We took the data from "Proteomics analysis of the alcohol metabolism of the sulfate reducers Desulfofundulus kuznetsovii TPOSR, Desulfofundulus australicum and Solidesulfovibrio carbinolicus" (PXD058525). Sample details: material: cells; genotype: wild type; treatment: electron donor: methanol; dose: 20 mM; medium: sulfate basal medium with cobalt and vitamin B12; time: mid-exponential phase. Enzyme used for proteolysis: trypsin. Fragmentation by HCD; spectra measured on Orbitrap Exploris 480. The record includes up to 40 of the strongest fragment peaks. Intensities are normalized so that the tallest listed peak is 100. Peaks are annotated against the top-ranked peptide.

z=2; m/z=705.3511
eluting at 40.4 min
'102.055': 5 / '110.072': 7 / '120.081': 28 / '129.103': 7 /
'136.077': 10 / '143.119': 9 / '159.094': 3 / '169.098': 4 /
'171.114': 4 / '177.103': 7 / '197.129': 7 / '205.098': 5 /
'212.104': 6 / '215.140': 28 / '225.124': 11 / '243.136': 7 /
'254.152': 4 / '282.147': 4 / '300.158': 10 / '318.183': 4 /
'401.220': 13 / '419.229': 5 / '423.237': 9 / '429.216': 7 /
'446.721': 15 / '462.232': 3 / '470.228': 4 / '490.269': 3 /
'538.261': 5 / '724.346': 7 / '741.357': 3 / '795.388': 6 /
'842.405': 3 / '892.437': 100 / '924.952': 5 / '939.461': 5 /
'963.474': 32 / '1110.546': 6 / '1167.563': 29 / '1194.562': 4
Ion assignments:
423.237	y3 +FTR
538.261	y4 +D
724.346	y5 +W
795.388	y6 +A
892.437	y7 +P
446.721	y7²⁺
963.474	y8 +A
1110.546	y9 +F
1167.563	y10 +G
243.136	b2 +EL
300.158	b3 +G
225.124	b2-H2O
282.147	b3-H2O
429.216	b4-H2O
102.055	a1
215.140	a2
143.119	int. LG-CO
169.098	int. AP
171.114	int. LG
177.103	int. GF-CO
205.098	int. GF
318.183	int. LGF
120.081	imm. F
159.094	imm. W
Peptide call: ELGFAPAWDFTR (confident)
Modifications: none; Molecular formula: C67H92N16O18; Monoisotopic mass: 1408.6776 Da; Backbone bonds with an ion: 8 of 11; From protein: dTDP-glucose 4,6-dehydratase (rfbB, A0A4P6HLP5); Protein positions: 293-304